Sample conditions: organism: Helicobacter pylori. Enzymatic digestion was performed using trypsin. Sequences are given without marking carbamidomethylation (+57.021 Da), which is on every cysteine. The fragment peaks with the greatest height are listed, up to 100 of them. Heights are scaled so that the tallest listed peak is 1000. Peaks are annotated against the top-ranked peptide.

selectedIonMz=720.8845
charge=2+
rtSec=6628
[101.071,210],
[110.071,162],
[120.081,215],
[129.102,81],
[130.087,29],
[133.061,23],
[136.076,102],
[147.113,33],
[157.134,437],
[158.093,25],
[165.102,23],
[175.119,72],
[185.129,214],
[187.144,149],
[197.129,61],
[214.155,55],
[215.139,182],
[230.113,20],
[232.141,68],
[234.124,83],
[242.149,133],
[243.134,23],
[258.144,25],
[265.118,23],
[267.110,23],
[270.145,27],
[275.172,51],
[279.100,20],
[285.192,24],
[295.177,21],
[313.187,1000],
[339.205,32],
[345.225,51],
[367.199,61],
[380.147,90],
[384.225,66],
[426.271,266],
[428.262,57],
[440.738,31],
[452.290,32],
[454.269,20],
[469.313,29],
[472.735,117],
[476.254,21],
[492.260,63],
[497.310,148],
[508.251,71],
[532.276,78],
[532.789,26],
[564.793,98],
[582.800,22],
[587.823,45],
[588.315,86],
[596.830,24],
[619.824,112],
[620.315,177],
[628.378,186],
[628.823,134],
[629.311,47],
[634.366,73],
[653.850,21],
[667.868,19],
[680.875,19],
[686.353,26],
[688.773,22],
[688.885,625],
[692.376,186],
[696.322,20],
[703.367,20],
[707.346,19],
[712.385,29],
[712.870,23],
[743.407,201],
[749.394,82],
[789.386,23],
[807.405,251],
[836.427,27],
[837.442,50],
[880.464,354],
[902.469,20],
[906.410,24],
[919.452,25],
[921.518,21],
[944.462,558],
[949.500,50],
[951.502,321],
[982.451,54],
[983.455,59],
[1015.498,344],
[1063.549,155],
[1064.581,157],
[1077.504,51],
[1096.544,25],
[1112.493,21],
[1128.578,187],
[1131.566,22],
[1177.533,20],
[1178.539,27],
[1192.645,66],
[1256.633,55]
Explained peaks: 175.119 [y1 +R] | 232.141 [y2 +G] | 345.225 [y3 +L] | 492.260 [y4 +M[+15.9949]] | 692.376 [y6 +SI] | 807.405 [y7 +D] | 944.462 [y8 +H] | 472.735 [y8²⁺] | 1015.498 [y9 +A] | 508.251 [y9²⁺] | 1128.578 [y10 +L] | 564.793 [y10²⁺] | 1256.633 [y11 +Q] | 628.823 [y11²⁺] | 185.129 [b2 +AI] | 313.187 [b3 +Q] | 426.271 [b4 +L] | 497.310 [b5 +A] | 634.366 [b6 +H] | 749.394 [b7 +D] | 836.427 [b8 +S] | 1096.544 [b10 +IM[+15.9949]] | 158.093 [y1-NH3] | 428.262 [y4-CH4SO] | 588.315 [y5-NH3] | 628.378 [y6-CH4SO] | 743.407 [y7-CH4SO] | 789.386 [y7-H2O] | 880.464 [y8-CH4SO] | 440.738 [y8-CH4SO²⁺] | 951.502 [y9-CH4SO] | 476.254 [y9-CH4SO²⁺] | 1064.581 [y10-CH4SO] | 1192.645 [y11-CH4SO] | 596.830 [y11-CH4SO²⁺] | 619.824 [y11-H2O²⁺] | 620.315 [y11-NH3²⁺] | 295.177 [b3-H2O] | 157.134 [a2] | 285.192 [a3] | 469.313 [a5] | 688.885 [parent-CH4SO²⁺] | 214.155 [IQ-CO internal] | 242.149 [IQ internal] | 101.071 [imm. Q] | 110.071 [imm. H]
Likeliest peptide: AIQLAHDSIM[+15.9949]LGR
How sure: 99%
PTMs: oxidation on M10
Mass error: -0.7 ppm
Intensity explained: 75%
Backbone bonds with an ion: 11 of 12